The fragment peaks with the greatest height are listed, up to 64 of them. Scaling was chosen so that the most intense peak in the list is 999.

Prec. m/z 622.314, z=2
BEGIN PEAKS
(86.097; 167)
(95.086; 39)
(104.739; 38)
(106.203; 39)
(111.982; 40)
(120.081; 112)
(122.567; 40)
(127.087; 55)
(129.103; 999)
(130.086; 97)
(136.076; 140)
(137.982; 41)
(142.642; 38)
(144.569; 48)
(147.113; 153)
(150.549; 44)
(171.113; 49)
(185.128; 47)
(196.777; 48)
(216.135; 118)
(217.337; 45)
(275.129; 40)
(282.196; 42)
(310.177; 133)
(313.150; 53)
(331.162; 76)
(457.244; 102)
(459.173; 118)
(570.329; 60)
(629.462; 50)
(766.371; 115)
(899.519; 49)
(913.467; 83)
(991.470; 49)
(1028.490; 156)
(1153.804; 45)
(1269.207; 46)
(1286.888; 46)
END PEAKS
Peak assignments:
  147.113 y(1)
  310.177 y(2)
  457.244 y(3)
  570.329 y(4)
  913.467 y(7)
  1028.490 y(8)
  216.135 b(2)
  331.162 b(3)
  129.103 y(1)-H2O
  130.086 y(1)-NH3
  313.150 b(3)-H2O
  459.173 int DVED
  86.097 Imm-L/I
  120.081 Imm-F
  136.076 Imm-Y
Best match: SKDVEDLFYK - very high
Elemental formula: C57H86N12O19 | Calculated mass: 1242.6132 Da | Explained intensity: 70% | Bond coverage: 6 of 9

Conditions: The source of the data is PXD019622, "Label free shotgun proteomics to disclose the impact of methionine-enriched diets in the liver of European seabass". Sample source (organism): Dicentrarchus labrax. Sample details: material: liver; time: 85 days of feeding. Proteolysis was carried out with trypsin. Instrument = Q Exactive.